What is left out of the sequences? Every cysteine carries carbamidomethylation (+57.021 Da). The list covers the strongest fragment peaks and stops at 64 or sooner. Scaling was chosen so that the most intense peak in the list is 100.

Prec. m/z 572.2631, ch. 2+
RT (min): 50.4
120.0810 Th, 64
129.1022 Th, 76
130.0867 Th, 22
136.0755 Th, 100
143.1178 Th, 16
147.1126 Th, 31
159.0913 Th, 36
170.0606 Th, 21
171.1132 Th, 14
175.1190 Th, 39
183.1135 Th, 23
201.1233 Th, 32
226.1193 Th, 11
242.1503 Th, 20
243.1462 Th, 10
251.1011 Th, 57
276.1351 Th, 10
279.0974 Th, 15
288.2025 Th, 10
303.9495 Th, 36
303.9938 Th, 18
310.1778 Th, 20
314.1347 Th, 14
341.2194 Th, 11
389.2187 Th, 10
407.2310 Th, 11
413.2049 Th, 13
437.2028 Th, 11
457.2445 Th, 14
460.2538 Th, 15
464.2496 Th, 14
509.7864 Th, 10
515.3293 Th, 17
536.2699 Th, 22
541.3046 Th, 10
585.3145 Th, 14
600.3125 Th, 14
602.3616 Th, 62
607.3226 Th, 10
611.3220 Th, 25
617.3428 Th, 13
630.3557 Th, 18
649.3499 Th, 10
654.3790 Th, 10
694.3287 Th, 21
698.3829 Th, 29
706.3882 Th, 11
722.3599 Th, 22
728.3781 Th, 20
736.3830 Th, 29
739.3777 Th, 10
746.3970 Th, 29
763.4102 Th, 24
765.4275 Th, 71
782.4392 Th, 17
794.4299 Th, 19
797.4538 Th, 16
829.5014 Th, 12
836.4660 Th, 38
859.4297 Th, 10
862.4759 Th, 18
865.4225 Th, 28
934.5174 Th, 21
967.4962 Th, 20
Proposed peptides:
  DYESLVMMR | 99%
Modified residues: none | Molecular formula: C48H78N12O16S2 | Error: +1.4 ppm | Intensity explained: 21% | Protein: DnaJ homolog subfamily C member 17 (DNAJC17, Q9NVM6) | Stretches of unproven order: D1-Y2
What each peak is:
136.0755,Imm-Y
175.1190,y1
251.1011,a2
279.0974,b2
437.2028,y3
536.2699,y4
649.3499,y5
736.3830,y6
865.4225,y7
Likely interfering peptide: EVNKFQMAYSNLLR (3+), giving y2 288.2025, y4 515.3293, y5 602.3616, y6 765.4275, y7 836.4660, y8 967.4962

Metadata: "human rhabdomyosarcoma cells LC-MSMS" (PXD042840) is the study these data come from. The sample material stems from Homo sapiens. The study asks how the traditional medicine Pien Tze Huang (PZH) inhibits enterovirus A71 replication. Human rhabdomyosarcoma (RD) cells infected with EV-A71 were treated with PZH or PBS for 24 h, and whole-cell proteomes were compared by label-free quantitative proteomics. Sample details: strain: RD cell line; EV-A71 strain H; material: cells; medium: DMEM with 2% FBS; treatment: EV-A71 infection + Pien Tze Huang; dose: 20 µg/mL Pien Tze Huang; MOI 0.01; time: 24 h. For digestion, trypsin was used. Fragmentation by HCD; spectra measured on Q Exactive HF.